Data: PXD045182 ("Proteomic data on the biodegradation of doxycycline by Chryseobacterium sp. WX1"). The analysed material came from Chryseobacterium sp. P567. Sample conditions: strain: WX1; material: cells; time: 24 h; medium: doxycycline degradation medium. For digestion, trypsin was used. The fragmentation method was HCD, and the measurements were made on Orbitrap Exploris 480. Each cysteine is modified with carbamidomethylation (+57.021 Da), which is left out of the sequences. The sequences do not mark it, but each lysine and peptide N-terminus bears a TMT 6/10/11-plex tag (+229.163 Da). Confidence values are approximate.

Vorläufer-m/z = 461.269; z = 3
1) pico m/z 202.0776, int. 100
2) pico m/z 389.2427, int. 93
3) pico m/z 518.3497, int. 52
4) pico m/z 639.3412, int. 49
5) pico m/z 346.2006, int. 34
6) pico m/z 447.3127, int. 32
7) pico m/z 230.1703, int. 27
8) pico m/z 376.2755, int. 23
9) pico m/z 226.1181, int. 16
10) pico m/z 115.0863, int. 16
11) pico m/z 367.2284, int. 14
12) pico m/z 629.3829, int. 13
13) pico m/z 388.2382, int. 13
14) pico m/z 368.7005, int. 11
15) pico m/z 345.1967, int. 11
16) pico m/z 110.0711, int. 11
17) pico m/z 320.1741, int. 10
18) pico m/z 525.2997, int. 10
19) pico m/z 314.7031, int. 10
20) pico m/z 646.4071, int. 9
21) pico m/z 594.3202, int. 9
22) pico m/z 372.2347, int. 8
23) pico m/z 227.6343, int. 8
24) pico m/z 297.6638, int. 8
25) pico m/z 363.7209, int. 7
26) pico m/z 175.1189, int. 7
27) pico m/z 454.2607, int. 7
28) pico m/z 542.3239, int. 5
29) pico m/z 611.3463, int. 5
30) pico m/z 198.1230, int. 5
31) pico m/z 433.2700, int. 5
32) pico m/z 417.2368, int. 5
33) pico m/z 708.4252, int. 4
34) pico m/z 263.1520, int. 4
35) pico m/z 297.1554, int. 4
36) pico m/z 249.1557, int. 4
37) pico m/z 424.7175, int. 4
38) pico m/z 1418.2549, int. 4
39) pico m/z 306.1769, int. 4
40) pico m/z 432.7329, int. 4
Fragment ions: 376.2755 is y1, 447.3127 is y2, 518.3497 is y3, 646.4071 is y4, 372.2347 is y5^2, 367.2284 is b1, 454.2607 is b2, 227.6343 is b2^2, 525.2997 is b3, 263.1520 is b3^2, 639.3412 is b4, 320.1741 is b4^2, 368.7005 is b5^2, 432.7329 is b6^2, 629.3829 is y4-NH3, 363.7209 is y5-NH3^2, 611.3463 is a4, 198.1230 is int(PQ-CO), 226.1181 is int(PQ), 297.1554 is int(PQA), 110.0711 is imm(H), 230.1703 is tag ion
ID: HSANPQAAK
ID confidence: 99%
Chemical formula: C54[13C]8H102N16[15N]2O17 | Calculated mass: 1380.7879 Da | Intensity explained: 50% | Measured neutral mass: 1380.785 Da | Order not shown by the fragments: none